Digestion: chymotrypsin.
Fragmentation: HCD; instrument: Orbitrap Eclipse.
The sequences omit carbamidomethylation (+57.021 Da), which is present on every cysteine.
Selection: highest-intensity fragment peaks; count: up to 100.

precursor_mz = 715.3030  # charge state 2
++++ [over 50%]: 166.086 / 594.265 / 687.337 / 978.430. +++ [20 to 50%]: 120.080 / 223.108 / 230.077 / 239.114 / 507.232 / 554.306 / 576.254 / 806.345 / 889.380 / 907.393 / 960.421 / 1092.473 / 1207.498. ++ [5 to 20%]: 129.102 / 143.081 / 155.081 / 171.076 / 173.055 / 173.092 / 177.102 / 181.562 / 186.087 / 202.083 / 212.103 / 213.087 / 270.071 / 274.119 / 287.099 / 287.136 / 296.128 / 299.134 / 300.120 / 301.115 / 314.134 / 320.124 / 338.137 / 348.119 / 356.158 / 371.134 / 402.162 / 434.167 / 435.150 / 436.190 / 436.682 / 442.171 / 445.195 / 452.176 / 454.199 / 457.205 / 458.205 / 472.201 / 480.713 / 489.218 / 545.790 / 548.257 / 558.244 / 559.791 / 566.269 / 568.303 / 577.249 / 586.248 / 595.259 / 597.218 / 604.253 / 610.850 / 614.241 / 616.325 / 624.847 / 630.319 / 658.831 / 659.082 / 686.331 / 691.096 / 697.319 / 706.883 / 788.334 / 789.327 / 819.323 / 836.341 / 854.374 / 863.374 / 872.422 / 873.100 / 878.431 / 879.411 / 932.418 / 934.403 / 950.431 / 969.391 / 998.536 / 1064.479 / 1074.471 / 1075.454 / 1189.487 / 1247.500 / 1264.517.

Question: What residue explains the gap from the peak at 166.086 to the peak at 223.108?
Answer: Between the peaks lies a gap of 57.022, matching glycine (G), for which the residue mass is 57.021.

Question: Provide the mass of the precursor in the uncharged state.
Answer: 1428.591 Da, obtained as 2 × (m/z − 1.00728).

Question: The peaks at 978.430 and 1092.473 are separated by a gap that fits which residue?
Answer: They sit 114.043 apart, and that matches asparagine (N) (residue mass 114.043).

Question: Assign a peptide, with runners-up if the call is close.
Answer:
- HTGPNSPDTANDGF (99%)

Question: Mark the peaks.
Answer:
mz,ion
166.086,y(1)
223.108,y(2)
338.137,y(3)
452.176,y(4)
836.341,y(8)
239.114,b(2)
507.232,b(5)
594.265,b(6)
806.345,b(8)
907.393,b(9)
454.199,b(9)++
978.430,b(10)
1092.473,b(11)
1207.498,b(12)
604.253,b(12)++
1264.517,b(13)
320.124,y(3)-H2O
434.167,y(4)-H2O
435.150,y(4)-NH3
819.323,y(8)-NH3
489.218,b(5)-H2O
576.254,b(6)-H2O
788.334,b(8)-H2O
889.380,b(9)-H2O
445.195,b(9)-H2O++
960.421,b(10)-H2O
480.713,b(10)-H2O++
1074.471,b(11)-H2O
1075.454,b(11)-NH3
1189.487,b(12)-H2O
1247.500,b(13)-NH3
566.269,a(6)
950.431,a(10)
1064.479,a(11)
155.081,internal-GP
173.055,internal-DG
173.092,internal-TA
186.087,internal-AN
202.083,internal-NS
212.103,internal-PN
213.087,internal-PD
230.077,internal-ND
287.099,internal-NDG
287.136,internal-TAN
299.134,internal-PNS
300.120,internal-SPD
301.115,internal-AND
314.134,internal-PDT
356.158,internal-GPNS
402.162,internal-DTAN
614.241,internal-PDTAND
120.080,Imm-F

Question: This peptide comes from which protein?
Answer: Heterogeneous nuclear ribonucleoprotein H (HNRNPH1, P31943), residues 99 to 112; the same sequence is also encoded elsewhere (other genes: 1).

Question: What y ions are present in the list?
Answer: y1, y2, y3, y4 and y8.

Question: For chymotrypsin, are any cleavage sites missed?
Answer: None.

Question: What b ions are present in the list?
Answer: b2, b5, b6, b8, b9, b10, b11, b12 and b13.